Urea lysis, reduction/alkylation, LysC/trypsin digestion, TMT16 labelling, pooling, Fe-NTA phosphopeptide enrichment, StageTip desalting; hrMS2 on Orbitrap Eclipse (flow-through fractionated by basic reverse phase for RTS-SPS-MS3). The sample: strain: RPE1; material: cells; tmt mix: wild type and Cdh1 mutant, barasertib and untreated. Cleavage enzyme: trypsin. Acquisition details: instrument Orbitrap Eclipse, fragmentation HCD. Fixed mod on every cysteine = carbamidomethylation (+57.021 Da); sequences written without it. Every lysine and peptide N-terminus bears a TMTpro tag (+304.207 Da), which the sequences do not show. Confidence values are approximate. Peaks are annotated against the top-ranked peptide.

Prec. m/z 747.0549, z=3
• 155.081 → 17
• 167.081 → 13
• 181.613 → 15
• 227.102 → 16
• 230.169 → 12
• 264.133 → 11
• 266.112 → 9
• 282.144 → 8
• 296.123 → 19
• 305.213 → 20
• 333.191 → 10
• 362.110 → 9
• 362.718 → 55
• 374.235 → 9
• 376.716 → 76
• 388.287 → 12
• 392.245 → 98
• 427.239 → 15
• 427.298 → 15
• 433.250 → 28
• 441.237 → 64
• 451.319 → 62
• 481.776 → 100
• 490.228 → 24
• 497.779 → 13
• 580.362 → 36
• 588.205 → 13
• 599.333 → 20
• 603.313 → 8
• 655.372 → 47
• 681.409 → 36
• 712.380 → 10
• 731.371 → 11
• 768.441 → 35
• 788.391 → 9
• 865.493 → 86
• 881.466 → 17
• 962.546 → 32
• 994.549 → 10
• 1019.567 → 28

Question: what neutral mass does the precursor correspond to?
The calculation (m/z − 1.00728) × 3 returns 2238.143 Da.

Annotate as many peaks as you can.
y1: 451.319
y2: 580.362
y3: 681.409
y4: 768.441
y5: 865.493
y5(2+): 433.250
y6: 962.546
y6(2+): 481.776
y7: 1019.567
b1: 392.245
b4-H3PO4: 655.372
b6-H3PO4: 881.466
b7-H3PO4: 994.549
int GP: 155.081
int PE: 227.102
int PPS-H2O: 264.133
int PPS: 282.144
int PPS[+79.9663]: 362.110
int PPS[+79.9663]PE: 588.205
intact tag: 305.213

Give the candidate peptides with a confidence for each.
SPPS[+79.9663]PELQGPPSTEK, confident

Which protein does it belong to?
Bcl-2-like protein 12 (BCL2L12, Q9HB09), residues 108 to 122.

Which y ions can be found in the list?
y1, y2, y3, y4, y5, y6 and y7.

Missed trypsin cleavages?
None.